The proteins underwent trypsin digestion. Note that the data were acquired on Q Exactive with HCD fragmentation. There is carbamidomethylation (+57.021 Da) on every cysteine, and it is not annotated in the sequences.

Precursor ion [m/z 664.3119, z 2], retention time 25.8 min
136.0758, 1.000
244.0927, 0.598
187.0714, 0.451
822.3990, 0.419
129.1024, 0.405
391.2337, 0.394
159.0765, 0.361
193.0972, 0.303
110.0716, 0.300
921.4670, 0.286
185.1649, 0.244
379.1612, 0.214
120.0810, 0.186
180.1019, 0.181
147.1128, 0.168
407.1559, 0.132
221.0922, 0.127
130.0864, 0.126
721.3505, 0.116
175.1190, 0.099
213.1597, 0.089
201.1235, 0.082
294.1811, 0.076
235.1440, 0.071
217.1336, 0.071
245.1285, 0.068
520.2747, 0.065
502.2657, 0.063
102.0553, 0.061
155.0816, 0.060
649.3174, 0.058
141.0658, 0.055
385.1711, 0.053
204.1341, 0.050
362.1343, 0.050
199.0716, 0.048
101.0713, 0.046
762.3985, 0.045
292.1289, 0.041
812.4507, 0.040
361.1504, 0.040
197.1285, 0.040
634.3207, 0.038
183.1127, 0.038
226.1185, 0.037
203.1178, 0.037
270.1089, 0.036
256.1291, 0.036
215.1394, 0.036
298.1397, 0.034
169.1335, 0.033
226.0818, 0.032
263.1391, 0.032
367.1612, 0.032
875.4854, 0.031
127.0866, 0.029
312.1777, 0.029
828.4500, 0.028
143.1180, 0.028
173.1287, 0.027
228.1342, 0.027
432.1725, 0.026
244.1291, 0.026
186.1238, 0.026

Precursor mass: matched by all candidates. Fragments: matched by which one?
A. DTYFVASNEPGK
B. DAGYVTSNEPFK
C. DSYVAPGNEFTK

The answer is B, DAGYVTSNEPFK. Matched b and y ions stand at 2 for A, 11 for B and 1 for C.

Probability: 99%
Marked peaks:
immonium E: 102.0553
immonium F: 120.0810
y1-H2O: 129.1024
y1-NH3: 130.0864
immonium Y: 136.0758
y1: 147.1128
a2: 159.0765
internal VT-CO: 173.1287
internal VT-H2O: 183.1127
b2: 187.0714
internal GY-CO: 193.0972
internal VT: 201.1235
internal PF-CO: 217.1336
internal GY: 221.0922
b3-H2O: 226.0818
internal YV-CO: 235.1440
b3: 244.0927
internal PF: 245.1285
internal YV: 263.1391
internal AGY: 292.1289
y2: 294.1811
a4: 379.1612
y3: 391.2337
b4: 407.1559
internal TSNE: 432.1725
y4-H2O: 502.2657
y4: 520.2747
y5: 634.3207
y6: 721.3505
y7: 822.3990
y8: 921.4670